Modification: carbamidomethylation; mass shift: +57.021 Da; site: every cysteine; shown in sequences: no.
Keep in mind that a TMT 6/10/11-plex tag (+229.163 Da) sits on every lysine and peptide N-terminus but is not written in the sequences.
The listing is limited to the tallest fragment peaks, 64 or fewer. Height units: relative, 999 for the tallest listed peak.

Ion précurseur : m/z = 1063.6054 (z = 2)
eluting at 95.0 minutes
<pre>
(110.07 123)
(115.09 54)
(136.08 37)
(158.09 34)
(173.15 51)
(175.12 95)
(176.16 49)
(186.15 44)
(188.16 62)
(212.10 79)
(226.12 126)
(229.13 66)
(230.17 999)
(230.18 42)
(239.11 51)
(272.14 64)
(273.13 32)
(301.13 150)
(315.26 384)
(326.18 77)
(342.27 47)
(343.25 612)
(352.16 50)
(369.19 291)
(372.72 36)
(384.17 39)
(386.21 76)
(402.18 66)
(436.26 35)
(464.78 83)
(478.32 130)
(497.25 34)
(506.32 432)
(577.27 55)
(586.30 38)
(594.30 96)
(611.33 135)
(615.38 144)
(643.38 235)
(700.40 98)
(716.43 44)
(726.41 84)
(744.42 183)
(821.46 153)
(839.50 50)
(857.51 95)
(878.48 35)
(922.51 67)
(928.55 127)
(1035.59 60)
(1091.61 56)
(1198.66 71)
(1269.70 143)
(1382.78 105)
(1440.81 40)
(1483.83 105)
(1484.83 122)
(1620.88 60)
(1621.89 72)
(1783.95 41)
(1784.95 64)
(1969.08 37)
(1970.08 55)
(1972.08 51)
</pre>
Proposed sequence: IYHTIAYLTPLPQPNR [99%]
Mods: only the fixed ones | Calculated mass: 2125.1887 Da | Precursor mass error: +3.5 ppm | Intensity explained: 85% | Cleavages seen: 12 of 15 | Neutral mass: 2125.196 Da | Stretches of unproven order: P10-L11, P12-Q13, P14-N15
Fragment ions: [(175.12, "y1"), (386.21, "y3"), (611.33, "y5"), (821.46, "y7"), (922.51, "y8"), (1035.59, "y9"), (1198.66, "y10"), (1269.70, "y11"), (1382.78, "y12"), (1483.83, "y13"), (1620.88, "y14"), (1783.95, "y15"), (343.25, "b1"), (506.32, "b2"), (643.38, "b3"), (744.42, "b4"), (857.51, "b5"), (928.55, "b6"), (1091.61, "b7"), (158.09, "y1-NH3"), (272.14, "y2-NH3"), (369.19, "y3-NH3"), (497.25, "y4-NH3"), (594.30, "y5-NH3"), (726.41, "b4-H2O"), (839.50, "b5-H2O"), (315.26, "a1"), (478.32, "a2"), (615.38, "a3"), (716.43, "a4"), (212.10, "PN internal"), (226.12, "PQ internal"), (239.11, "HT internal"), (273.13, "YH-CO internal"), (301.13, "YH internal"), (384.17, "YHT-H2O internal"), (402.18, "YHT internal"), (436.26, "PLPQ internal"), (110.07, "Imm-H"), (136.08, "Imm-Y"), (230.17, "whole tag"), (1484.83, "y13 M+1"), (1621.89, "y14 M+1"), (1784.95, "y15 M+1")]

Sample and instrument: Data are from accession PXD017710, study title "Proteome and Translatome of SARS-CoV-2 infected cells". Species sampled: Homo sapiens. Sample details: run type: fraction series; material: cells; fraction: 8. The protease used was trypsin. MS instrument: Q Exactive HF | fragmentation: HCD.